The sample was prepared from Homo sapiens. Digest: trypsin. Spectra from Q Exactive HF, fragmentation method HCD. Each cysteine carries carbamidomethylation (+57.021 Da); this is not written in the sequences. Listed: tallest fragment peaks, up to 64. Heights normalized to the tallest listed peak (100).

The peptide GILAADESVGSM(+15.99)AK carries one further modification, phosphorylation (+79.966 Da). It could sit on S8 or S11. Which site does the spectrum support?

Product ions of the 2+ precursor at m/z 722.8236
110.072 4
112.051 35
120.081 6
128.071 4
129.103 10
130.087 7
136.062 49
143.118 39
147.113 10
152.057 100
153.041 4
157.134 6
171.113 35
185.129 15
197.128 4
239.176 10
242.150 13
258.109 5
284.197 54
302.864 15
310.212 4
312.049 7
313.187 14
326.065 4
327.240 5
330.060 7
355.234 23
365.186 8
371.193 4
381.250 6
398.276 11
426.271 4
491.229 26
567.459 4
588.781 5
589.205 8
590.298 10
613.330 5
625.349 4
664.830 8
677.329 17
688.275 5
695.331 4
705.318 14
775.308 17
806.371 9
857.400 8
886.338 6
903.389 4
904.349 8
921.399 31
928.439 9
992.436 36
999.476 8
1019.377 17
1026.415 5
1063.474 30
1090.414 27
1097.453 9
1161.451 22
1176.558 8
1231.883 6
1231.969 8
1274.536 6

On the basis of y(5) at 589.205 and y(6) at 688.275, the site that fits is S11, not S8. The modification lies on S11, hence GILAADESVGS(+79.97)M(+15.99)AK.

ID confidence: 0.99
Identified fragments: 129.103 [y(1)-H2O] | 130.087 [y(1)-NH3] | 143.118 [a(2)] | 147.113 [y(1)] | 157.134 [int LA-CO] | 171.113 [b(2)] | 185.129 [int LA] | 258.109 [int AAD] | 284.197 [b(3)] | 327.240 [a(4)] | 355.234 [b(4)] | 365.186 [y(3)] | 371.193 [int LAAD] | 398.276 [a(5)] | 426.271 [b(5)] | 491.229 [y(5)-H3PO4] | 588.781 [y(12)-H3PO4++] | 589.205 [y(5)] | 590.298 [y(6)-H3PO4] | 677.329 [y(7)-H3PO4] | 688.275 [y(6)] | 775.308 [y(7)] | 806.371 [y(8)-H3PO4] | 886.338 [y(8)-H2O] | 904.349 [y(8)] | 921.399 [y(9)-H3PO4] | 992.436 [y(10)-H3PO4] | 1019.377 [y(9)] | 1026.415 [y(10)-CH4SO] | 1063.474 [y(11)-H3PO4] | 1090.414 [y(10)] | 1097.453 [y(11)-CH4SO] | 1161.451 [y(11)] | 1176.558 [y(12)-H3PO4] | 1274.536 [y(12)]